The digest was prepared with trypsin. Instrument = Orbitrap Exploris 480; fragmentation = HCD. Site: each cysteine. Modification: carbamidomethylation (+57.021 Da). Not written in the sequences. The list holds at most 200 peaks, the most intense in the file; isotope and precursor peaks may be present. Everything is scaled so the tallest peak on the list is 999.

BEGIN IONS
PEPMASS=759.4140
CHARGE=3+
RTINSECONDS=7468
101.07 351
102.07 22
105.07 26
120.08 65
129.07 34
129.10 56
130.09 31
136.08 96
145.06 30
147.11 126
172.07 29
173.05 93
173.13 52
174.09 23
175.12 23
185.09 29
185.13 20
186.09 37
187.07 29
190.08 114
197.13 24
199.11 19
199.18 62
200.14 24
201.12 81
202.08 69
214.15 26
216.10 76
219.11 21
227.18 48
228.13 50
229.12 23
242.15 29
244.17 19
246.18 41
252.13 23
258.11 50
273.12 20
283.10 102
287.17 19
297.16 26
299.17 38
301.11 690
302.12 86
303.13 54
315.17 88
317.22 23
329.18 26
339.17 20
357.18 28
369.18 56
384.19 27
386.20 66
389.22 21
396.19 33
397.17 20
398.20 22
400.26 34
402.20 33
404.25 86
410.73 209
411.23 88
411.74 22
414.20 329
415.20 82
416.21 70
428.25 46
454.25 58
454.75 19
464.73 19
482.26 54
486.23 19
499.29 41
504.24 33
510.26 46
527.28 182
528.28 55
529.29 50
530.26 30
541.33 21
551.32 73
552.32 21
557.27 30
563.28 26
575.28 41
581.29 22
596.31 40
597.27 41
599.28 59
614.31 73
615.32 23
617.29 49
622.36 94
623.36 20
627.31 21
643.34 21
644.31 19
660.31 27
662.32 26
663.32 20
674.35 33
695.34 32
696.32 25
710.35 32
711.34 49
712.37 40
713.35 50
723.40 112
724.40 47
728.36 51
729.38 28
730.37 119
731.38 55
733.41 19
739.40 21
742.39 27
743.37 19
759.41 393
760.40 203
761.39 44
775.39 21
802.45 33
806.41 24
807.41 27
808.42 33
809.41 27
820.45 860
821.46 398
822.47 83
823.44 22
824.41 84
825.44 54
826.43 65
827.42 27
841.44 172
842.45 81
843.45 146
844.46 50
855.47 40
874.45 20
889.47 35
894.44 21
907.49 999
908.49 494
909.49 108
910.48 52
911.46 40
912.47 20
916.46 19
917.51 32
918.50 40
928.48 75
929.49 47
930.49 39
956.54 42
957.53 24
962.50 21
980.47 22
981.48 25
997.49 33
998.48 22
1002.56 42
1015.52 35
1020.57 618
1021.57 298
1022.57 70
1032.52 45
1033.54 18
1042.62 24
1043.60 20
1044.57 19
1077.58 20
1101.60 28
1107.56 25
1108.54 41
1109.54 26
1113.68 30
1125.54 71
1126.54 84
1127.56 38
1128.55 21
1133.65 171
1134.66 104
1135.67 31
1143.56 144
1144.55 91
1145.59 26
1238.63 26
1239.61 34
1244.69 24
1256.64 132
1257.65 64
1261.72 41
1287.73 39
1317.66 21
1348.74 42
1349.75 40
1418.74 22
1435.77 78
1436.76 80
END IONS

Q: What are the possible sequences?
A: DGQILSNISSQLLSPTAFSAVK - 90%

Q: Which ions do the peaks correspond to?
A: 101.07 -> imm Q; 102.07 -> imm Q iso1; 120.08 -> imm F; 129.10 -> y1-H2O; 130.09 -> y1-NH3; 145.06 -> a2; 147.11 -> y1; 173.05 -> b2; 173.13 -> LS-CO internal; 174.09 -> SN-CO internal; 185.09 -> SP internal; 186.09 -> GQ internal; 199.11 -> PT internal; 199.18 -> IL-CO internal; 200.14 -> NI-CO internal; 201.12 -> LS internal; 202.08 -> SN internal; 214.15 -> QI-CO internal; 216.10 -> SQ internal; 219.11 -> AF internal; 227.18 -> IL internal; 228.13 -> NI internal; 242.15 -> QI internal; 246.18 -> y2; 273.12 -> a3; 283.10 -> b3-H2O; 297.16 -> LSN-H2O internal; 299.17 -> GQI internal; 301.11 -> b3; 302.12 -> b3 iso1; 303.13 -> SSQ internal; 315.17 -> LSN internal; 317.22 -> y3; 329.18 -> SQL internal; 357.18 -> SPTA internal; 386.20 -> a4; 396.19 -> b4-H2O; 397.17 -> b4-NH3; 402.20 -> SNIS internal; 404.25 -> y4; 410.73 -> y8++; 411.23 -> y8++ iso1; 411.74 -> y8++ iso2; 414.20 -> b4; 415.20 -> b4 iso1; 416.21 -> ISSQ internal; 428.25 -> ILSN internal; 454.25 -> y9++; 454.75 -> y9++ iso1; 499.29 -> a5; 504.24 -> PTAFS internal; 510.26 -> b5-NH3; 527.28 -> b5; 528.28 -> b5 iso1; 551.32 -> y5; 552.32 -> y5 iso1; 575.28 -> PTAFSA internal; 596.31 -> b6-H2O; 614.31 -> b6; 615.32 -> b6 iso1; 622.36 -> y6; 623.36 -> y6 iso1; 710.35 -> b7-H2O; 723.40 -> y7; 724.40 -> y7 iso1; 728.36 -> b7; 759.41 -> precursor+++; 802.45 -> y8-H2O; 820.45 -> y8; 821.46 -> y8 iso1; 822.47 -> y8 iso2; 823.44 -> b8-H2O; 824.41 -> b8-NH3; 841.44 -> b8; 842.45 -> b8 iso1; 889.47 -> y9-H2O; 907.49 -> y9; 908.49 -> y9 iso1; 909.49 -> y9 iso2; 928.48 -> b9; 997.49 -> b10-H2O; 1002.56 -> y10-H2O; 1015.52 -> b10; 1020.57 -> y10; 1021.57 -> y10 iso1; 1022.57 -> y10 iso2; 1125.54 -> b11-H2O; 1126.54 -> b11-NH3; 1133.65 -> y11; 1134.66 -> y11 iso1; 1135.67 -> y11 iso2; 1143.56 -> b11; 1238.63 -> b12-H2O; 1239.61 -> b12-NH3; 1244.69 -> y12-NH3; 1256.64 -> b12; 1257.65 -> b12 iso1; 1261.72 -> y12; 1348.74 -> y13; 1418.74 -> y14-NH3; 1435.77 -> y14